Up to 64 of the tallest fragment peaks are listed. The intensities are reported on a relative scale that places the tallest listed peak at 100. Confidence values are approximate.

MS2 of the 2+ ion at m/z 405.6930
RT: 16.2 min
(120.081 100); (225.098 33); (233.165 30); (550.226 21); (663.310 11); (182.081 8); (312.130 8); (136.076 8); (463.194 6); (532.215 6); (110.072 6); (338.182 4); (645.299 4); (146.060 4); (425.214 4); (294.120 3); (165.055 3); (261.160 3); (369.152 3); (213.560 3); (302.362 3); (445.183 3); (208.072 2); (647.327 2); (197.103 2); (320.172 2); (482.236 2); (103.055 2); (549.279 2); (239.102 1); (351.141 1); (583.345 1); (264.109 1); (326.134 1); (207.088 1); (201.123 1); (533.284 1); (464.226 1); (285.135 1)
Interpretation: FLSHSGY (confident)
Modified residues: none
Elemental formula: C38H51N9O11
Calculated mass: 809.3708 Da
Precursor mass error: +0.8 ppm
Backbone bonds with an ion: 6 of 6
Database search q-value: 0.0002
Precursor neutral mass: 809.371 Da
Peptide ends: one end was not made by the enzyme
Stretches of unproven order: none
Fragment annotation: y1 at 182.081; y2 at 239.102; y3 at 326.134; y4 at 463.194; y5 at 550.226; y6 at 663.310; b2 at 261.160; y4-H2O at 445.183; y5-H2O at 532.215; y6-H2O at 645.299; a2 at 233.165; internal SH-CO at 197.103; internal LS at 201.123; internal SH-H2O at 207.088; internal SH at 225.098; internal SHS-H2O at 294.120; internal SHS at 312.130; internal LSH-H2O at 320.172; internal LSH at 338.182; internal SHSG at 369.152; internal LSHS at 425.214; imm. H at 110.072; imm. F at 120.081; imm. Y at 136.076

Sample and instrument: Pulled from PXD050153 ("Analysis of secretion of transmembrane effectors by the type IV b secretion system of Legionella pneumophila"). The sample is from Legionella pneumophila. The digesting enzyme was trypsin. MS/MS on Q Exactive, fragmentation by HCD.